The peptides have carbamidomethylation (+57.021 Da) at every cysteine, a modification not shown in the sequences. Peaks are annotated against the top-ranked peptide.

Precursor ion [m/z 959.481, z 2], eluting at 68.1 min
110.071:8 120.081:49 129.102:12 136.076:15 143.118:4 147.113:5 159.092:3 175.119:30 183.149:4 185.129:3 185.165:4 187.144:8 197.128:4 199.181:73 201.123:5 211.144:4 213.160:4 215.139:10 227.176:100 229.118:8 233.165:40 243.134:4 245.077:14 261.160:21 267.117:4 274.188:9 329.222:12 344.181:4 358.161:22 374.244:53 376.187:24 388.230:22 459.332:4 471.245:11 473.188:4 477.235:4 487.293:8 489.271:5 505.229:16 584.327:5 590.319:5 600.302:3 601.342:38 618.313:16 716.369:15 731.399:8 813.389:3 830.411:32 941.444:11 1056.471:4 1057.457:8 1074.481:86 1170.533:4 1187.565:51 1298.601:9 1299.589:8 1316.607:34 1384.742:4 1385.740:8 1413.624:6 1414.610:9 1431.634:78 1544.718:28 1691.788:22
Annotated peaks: y1 +R (175.119), y2 +V (274.188), y3 +N (388.230), y5 +NV (601.342), y6 +D (716.369), y7 +N (830.411), y9 +DE (1074.481), y10 +L (1187.565), y11 +E (1316.607), y12 +D (1431.634), y13 +I (1544.718), y14 +F (1691.788), b2 +II (227.176), b3 +F (374.244), b6 +IDE (731.399), y7-NH3 (813.389), y8-H2O (941.444), y9-H2O (1056.471), y9-NH3 (1057.457), y10-NH3 (1170.533), y11-H2O (1298.601), y12-H2O (1413.624), a2 (199.181), internal-ID-CO (201.123), internal-EL-CO (215.139), internal-ID (229.118), internal-IF-CO (233.165), internal-EL (243.134), internal-DE (245.077), internal-IF (261.160), internal-IDE (358.161), internal-FID (376.187), internal-IDEL (471.245), internal-DELD (473.188), internal-IFID (489.271), internal-FIDE (505.229), immonium F (120.081)
Leading candidate: IIFIDELDENDNVNVR - 0.99
Bond coverage: 12 of 15
Neutral mass: 1916.947 Da

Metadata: Enzyme: trypsin. Peptides were fragmented with HCD and the spectra were recorded on Orbitrap Exploris 480.